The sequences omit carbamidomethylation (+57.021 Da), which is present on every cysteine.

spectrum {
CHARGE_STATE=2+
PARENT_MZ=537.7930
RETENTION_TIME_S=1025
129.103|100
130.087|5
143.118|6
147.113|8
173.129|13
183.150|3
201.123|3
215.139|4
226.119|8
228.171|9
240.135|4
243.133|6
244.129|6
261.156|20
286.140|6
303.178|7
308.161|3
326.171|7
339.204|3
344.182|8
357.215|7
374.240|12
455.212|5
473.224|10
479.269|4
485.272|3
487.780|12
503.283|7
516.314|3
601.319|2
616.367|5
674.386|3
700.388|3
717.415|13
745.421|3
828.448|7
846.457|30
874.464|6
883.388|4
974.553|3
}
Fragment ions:
ion	m/z
y1-H2O	129.103
y1-NH3	130.087
y1	147.113
a2	173.129
b2	201.123
y6	516.314
y8	674.386
y9	745.421
y10	874.464
Best candidate: TVEASAGGGVVK - good
PTMs: none; Elemental formula: C45H79N13O17; Monoisotopic mass: 1073.5717 Da; Precursor error: -0.2 ppm; Matched intensity: 39%; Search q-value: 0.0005; Observed mass: 1073.571 Da
Likely co-fragmented peptide: VKETLEINK (2+, m/z 537.31): b2 228.171, y2 261.156, b3 357.215, y3 374.240, y4 503.283, y5 616.367, b6 700.388, y6 717.415, y7 846.457, y8 974.553

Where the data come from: The biological material was derived from Moorella thermoacetica ATCC 39073. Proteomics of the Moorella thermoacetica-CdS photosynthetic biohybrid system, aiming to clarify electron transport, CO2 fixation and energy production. Experimental condition: strain: ATCC 39073. The protein sample was treated with trypsin for digestion. Fragmentation: HCD; instrument: Orbitrap Fusion Lumos.